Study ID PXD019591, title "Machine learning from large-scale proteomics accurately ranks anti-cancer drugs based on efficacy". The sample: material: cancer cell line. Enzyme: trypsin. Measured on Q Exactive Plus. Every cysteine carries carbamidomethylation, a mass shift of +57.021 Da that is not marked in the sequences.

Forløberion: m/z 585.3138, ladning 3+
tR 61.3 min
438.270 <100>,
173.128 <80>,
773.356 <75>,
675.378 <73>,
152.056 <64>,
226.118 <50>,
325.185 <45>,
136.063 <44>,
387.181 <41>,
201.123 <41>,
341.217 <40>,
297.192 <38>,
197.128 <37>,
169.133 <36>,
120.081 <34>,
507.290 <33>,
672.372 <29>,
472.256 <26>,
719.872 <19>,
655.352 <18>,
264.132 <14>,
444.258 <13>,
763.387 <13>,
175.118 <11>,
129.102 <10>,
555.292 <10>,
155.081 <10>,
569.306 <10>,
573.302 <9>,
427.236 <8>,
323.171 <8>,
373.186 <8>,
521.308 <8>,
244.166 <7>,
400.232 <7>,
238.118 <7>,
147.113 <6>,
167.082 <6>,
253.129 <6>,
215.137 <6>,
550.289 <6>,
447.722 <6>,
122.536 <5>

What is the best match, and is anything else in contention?
TVFPGAVPVLPAS(+79.97)PPPK, probability 99%

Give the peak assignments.
147.113 y1, 244.166 y2, 341.217 y3, 438.270 y4, 773.356 y7, 387.181 y7++, 655.352 y13++, 201.123 b2, 573.302 b6, 672.372 b7, 129.102 y1-H2O, 507.290 y5-H3PO4, 675.378 y7-H3PO4, 427.236 b4-H2O, 555.292 b6-H2O, 173.128 a2, 155.081 int. PG, 169.133 int. VP-CO, 197.128 int. VP, 226.118 int. PGA, 325.185 int. PGAV, 373.186 int. FPGA, 521.308 int. PGAVPV, 120.081 imm(F)

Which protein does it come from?
Epidermal growth factor receptor substrate 15-like 1 (EPS15L1, Q9UBC2), residues 217 to 233.